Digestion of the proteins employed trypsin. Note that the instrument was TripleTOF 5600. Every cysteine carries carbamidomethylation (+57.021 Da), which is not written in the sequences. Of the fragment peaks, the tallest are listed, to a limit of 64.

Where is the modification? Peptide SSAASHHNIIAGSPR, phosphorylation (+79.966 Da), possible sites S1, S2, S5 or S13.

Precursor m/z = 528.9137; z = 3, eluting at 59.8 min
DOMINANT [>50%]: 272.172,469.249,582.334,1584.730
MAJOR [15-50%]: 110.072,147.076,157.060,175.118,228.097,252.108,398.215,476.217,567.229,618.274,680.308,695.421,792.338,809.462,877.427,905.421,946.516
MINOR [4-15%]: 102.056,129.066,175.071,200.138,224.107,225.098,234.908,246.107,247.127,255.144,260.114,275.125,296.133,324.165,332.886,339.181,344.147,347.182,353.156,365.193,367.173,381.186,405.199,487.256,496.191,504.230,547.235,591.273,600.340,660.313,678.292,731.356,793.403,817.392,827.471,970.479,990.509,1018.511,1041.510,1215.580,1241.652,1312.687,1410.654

S13 is the modified position, so the peptide reads SSAASHHNIIAGS(ph)PR. A modification at S13 accounts for y5 at 567.229, b8 at 792.338 and b9 at 905.421, whereas one at S5 does not. Fits S13, not S2: y5 at 567.229, b8 at 792.338 and b9 at 905.421. Localization to S13 is in line with y5 at 567.229, b8 at 792.338 and b9 at 905.421; localization to S1 is not.

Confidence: almost certain, 99%
Peak labels: [(110.072, "imm. H"), (129.066, "int AG"), (147.076, "a2"), (157.060, "b2-H2O"), (175.071, "b2"), (175.118, "y1"), (225.098, "int SH"), (228.097, "b3-H2O"), (246.107, "b3"), (252.108, "int HN"), (255.144, "y2-NH3"), (272.172, "y2"), (275.125, "int HH"), (296.133, "int ASH"), (365.193, "int HNI"), (367.173, "int AASH"), (398.215, "y4-H3PO4"), (469.249, "y5-H3PO4"), (496.191, "y4"), (567.229, "y5"), (582.334, "y6-H3PO4"), (591.273, "y10^2"), (678.292, "b7"), (680.308, "y6"), (695.421, "y7-H3PO4"), (792.338, "b8"), (793.403, "y7"), (809.462, "y8-H3PO4"), (877.427, "a9"), (905.421, "b9"), (946.516, "y9-H3PO4"), (990.509, "a10"), (1018.511, "b10"), (1215.580, "b13-H3PO4"), (1241.652, "y12-H3PO4"), (1312.687, "y13-H3PO4"), (1410.654, "y13"), (1584.730, "precursor")]